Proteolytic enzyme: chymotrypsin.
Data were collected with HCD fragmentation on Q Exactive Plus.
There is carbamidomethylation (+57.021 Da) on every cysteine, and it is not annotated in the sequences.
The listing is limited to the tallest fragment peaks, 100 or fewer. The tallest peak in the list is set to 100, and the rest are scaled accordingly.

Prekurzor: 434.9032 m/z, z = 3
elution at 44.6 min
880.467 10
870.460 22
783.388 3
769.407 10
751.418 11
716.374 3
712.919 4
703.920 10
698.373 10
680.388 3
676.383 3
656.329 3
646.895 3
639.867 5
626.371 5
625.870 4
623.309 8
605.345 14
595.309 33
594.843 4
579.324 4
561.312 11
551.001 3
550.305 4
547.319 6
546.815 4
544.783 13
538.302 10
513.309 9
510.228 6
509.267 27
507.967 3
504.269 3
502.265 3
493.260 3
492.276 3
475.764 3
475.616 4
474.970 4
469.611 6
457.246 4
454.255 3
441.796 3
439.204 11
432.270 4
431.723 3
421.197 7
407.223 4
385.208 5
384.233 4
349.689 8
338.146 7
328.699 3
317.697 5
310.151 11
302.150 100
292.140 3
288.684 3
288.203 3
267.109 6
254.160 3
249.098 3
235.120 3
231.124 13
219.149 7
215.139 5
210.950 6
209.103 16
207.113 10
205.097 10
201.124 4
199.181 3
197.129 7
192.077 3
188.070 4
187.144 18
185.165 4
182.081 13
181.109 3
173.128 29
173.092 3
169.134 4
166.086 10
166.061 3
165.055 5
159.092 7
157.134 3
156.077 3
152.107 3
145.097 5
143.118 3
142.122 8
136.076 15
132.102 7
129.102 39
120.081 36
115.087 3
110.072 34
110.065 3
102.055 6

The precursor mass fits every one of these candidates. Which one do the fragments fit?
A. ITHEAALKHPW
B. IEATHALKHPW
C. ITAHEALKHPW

C fits best.

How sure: high
Marked peaks: immonium E = 102.055, immonium H = 110.072, immonium W = 159.092, a2 = 187.144, b2-H2O = 197.129, y1 = 205.097, b2 = 215.139, TAH-H2O internal = 292.140, y2 = 302.150, TAH internal = 310.151, AHE internal = 338.146, y3-H2O = 421.197, y3 = 439.204, b9-H2O²⁺ = 492.276, y8²⁺ = 509.267, y9²⁺ = 544.783, y10²⁺ = 595.309, b6 = 623.309, y5 = 680.388, y6 = 751.418, y7 = 880.467